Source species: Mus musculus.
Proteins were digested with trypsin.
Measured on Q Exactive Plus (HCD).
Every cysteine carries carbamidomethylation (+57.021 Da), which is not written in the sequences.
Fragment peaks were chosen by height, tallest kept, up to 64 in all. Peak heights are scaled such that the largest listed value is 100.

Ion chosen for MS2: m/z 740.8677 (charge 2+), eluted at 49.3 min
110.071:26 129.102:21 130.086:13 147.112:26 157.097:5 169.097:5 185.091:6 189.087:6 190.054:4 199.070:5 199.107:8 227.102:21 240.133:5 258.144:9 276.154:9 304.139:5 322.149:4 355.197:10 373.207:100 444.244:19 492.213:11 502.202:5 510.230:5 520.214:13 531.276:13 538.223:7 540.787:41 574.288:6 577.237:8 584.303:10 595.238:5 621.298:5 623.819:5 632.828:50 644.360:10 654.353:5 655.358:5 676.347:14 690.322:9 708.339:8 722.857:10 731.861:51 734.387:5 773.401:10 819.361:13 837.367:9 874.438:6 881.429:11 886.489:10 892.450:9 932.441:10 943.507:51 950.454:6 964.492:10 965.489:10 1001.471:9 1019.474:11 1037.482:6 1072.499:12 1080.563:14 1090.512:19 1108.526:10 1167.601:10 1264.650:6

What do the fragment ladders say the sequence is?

The precursor sits at m/z 740.8677 with charge 2+, so the neutral mass is 1479.721 Da.

With water plus a proton (19.018) as the starting point, the y ladder from the C-terminus reads:
y1 147.112: +128.094 = K
y2 276.154: +129.042 = E
y3 373.207: +97.053 = P
y4 444.244: +71.037 = A
y5 531.276: +87.032 = S
y6 644.360: +113.084 = L/I
y7 773.401: +129.041 = E
y8 886.489: +113.088 = L/I
y9 943.507: +57.018 = G
y10 1080.563: +137.056 = H
y11 1167.601: +87.038 = S
y12 1264.650: +97.049 = P
Between the last y ion and the whole peptide (MH+): 216.08 = a gap, perhaps D + T, or E + S

Starting from a proton (1.007), the b series reads from the N-terminus:
b 538.223: +537.216 = an unassigned stretch
b 837.367: +299.144 = a gap, perhaps L/I + W
b 950.454: +113.087 = L/I
b 1037.482: +87.028 = S
b 1108.526: +71.044 = A
Subtracting water and the last b ion from MH+: 354.19 = an unassigned stretch

Combined: <216.08>PSHGLELSAPEK. These steps give only the mass of each gap. I and L are not distinguished.

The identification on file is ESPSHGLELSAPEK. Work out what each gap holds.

ES accounts for the 216.08 gap (calc. 216.075).
The peptide's calculated mass is 1479.721 Da.

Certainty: very high
What each peak is: 110.071 is imm. H | 129.102 is y1-H2O | 130.086 is y1-NH3 | 147.112 is y1 | 157.097 is int(SP-CO) | 169.097 is int(AP) | 185.091 is int(SP) | 189.087 is a2 | 199.070 is b2-H2O | 199.107 is int(PE-CO) | 227.102 is int(PE) | 258.144 is y2-H2O | 276.154 is y2 | 304.139 is int(PSH-H2O) | 322.149 is int(PSH) | 355.197 is y3-H2O | 373.207 is y3 | 444.244 is y4 | 510.230 is a5 | 520.214 is b5-H2O | 531.276 is y5 | 538.223 is b5 | 540.787 is y10++ | 577.237 is b6-H2O | 584.303 is y11++ | 621.298 is int(PSHGLE) | 623.819 is y12-H2O++ | 632.828 is y12++ | 644.360 is y6 | 676.347 is y13++ | 690.322 is b7-H2O | 731.861 is p-H2O++ | 773.401 is y7 | 819.361 is b8-H2O | 837.367 is b8 | 886.489 is y8 | 932.441 is b9-H2O | 943.507 is y9 | 950.454 is b9 | 1019.474 is b10-H2O | 1037.482 is b10 | 1080.563 is y10 | 1090.512 is b11-H2O | 1108.526 is b11 | 1167.601 is y11 | 1264.650 is y12